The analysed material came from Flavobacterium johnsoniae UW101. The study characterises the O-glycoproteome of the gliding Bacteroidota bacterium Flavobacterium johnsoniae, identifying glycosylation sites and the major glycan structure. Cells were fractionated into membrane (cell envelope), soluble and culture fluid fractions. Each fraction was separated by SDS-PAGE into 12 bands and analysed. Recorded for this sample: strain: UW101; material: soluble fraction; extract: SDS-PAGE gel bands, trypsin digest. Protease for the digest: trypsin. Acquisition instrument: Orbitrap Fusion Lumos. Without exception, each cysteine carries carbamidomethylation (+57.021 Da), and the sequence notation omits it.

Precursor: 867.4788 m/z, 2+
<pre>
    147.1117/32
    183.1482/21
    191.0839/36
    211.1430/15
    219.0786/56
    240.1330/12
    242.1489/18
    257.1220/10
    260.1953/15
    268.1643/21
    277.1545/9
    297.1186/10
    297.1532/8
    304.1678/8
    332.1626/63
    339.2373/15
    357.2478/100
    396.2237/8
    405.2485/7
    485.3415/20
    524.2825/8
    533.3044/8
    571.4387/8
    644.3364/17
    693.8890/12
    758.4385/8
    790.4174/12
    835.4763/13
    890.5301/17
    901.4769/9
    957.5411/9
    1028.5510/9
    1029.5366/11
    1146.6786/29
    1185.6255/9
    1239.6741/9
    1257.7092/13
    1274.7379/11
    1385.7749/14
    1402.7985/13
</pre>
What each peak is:
147.1117 y1+
260.1953 y2+
357.2478 y3+
485.3415 y4+
890.5301 y7+
1146.6786 y10+
1274.7379 y11+
1402.7985 y12+
758.4385 y13++
219.0786 b2+
332.1626 b3+
339.2373 y3-H2O+
1257.7092 y11-NH3+
1385.7749 y12-NH3+
268.1643 b3-CH4SO+
396.2237 b4-CH4SO+
524.2825 b5-CH4SO+
1185.6255 b11-CH4SO+
191.0839 a2+
304.1678 a3+
835.4763 prec-CH4SO++
183.1482 int PL-CO
211.1430 int PL
242.1489 int IQ
257.1220 int QQ
277.1545 int YL
405.2485 int KYL
Matches:
- M[Oxidation]AIQQGAKYLEKPLK (prob. 99%)
Precursor error: -6.6 ppm
Cleavages seen: 9 of 14
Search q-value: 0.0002
Observed mass: 1732.943 Da
Residues the ladder does not order: M1-A2, G6-K8, Y9-E11